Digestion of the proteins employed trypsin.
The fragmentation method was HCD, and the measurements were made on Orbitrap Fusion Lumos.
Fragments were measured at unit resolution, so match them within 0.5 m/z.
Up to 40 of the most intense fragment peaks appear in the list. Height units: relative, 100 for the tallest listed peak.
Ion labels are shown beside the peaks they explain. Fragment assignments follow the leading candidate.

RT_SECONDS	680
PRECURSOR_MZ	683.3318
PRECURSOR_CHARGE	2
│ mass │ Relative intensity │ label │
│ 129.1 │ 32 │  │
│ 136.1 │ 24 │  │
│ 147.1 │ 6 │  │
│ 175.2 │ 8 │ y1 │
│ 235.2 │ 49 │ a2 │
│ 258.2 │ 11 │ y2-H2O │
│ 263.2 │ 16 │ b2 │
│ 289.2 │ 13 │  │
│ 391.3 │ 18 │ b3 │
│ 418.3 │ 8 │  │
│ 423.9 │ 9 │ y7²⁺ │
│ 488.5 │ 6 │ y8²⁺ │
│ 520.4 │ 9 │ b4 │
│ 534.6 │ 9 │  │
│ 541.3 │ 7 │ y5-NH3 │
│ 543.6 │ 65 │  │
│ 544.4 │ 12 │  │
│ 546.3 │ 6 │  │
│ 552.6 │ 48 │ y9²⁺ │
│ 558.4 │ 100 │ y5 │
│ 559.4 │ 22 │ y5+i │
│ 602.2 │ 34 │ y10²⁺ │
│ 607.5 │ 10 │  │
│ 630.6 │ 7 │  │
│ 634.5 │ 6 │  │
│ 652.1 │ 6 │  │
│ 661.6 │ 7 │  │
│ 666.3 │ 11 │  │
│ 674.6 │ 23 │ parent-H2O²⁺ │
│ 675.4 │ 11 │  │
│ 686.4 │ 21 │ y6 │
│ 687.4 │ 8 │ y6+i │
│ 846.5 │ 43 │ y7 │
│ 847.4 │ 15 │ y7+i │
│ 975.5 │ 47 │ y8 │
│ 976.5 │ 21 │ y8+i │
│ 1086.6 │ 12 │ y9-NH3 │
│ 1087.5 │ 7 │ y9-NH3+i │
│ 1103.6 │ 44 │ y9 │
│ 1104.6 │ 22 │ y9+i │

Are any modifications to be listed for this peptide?
Yes, the peptide carries carbamidomethylation on C5.

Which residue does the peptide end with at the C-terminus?
Arginine, written R.

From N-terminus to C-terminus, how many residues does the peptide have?
Residues: 11.

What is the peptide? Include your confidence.
YVQEC(cam)KPGQTR [almost certain, 99%]

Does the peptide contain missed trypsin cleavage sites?
No missed sites.

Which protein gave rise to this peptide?
UPAR/Ly6 domain-containing protein (A0A913X4Q8), residues 40 to 50.

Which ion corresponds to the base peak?
m/z 558.4 is labelled y5, which refers to the last 5 residues (PGQTR), charge 1+.